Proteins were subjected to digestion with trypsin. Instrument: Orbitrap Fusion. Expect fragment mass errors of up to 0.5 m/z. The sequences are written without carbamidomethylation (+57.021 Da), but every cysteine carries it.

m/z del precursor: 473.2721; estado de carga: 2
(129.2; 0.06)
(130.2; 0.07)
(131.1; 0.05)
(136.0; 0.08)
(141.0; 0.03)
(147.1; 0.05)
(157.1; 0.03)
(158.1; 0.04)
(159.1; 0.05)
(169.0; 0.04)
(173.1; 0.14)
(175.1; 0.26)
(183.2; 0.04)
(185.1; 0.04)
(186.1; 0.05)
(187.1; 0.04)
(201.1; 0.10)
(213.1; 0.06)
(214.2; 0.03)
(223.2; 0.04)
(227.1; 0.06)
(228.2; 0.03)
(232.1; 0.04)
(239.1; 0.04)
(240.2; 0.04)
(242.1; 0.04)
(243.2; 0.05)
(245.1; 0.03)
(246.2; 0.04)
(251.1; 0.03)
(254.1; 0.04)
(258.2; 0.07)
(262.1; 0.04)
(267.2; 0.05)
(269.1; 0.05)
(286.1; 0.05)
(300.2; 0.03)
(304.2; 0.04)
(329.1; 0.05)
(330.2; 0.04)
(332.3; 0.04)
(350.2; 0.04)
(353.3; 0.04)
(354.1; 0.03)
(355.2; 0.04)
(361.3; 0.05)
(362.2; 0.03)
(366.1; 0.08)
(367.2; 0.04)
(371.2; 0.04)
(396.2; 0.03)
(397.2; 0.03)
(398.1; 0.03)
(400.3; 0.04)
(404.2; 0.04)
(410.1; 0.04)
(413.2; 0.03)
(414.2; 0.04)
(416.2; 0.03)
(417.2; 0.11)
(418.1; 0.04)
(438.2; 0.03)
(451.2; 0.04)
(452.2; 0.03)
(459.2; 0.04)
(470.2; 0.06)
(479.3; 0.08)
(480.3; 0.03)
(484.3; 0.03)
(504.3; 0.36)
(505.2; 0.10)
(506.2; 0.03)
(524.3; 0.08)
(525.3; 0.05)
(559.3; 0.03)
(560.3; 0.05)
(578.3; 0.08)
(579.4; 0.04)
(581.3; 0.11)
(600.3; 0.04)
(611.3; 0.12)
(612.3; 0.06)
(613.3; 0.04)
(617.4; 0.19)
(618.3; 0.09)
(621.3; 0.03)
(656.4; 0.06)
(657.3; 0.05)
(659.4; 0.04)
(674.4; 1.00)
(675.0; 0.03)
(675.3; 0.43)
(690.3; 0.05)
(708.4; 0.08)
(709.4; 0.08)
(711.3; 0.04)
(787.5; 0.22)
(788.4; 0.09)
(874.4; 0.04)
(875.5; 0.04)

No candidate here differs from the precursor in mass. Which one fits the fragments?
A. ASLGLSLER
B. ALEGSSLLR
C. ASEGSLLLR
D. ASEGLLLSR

ASLGLSLER, candidate A. Matches among the b and y ions: 11 for A, 6 for B, 7 for C and 8 for D.

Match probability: 0.99
Labelled peaks: 175.1 = y1; 304.2 = y2; 417.2 = y3; 504.3 = y4; 617.4 = y5; 674.4 = y6; 787.5 = y7; 159.1 = b2; 329.1 = b4; 157.1 = y1-H2O; 286.1 = y2-H2O; 400.3 = y3-NH3; 600.3 = y5-NH3; 656.4 = y6-H2O; 141.0 = b2-H2O; 254.1 = b3-H2O; 418.1 = y3 iso1; 505.2 = y4 iso1; 618.3 = y5 iso1; 788.4 = y7 iso1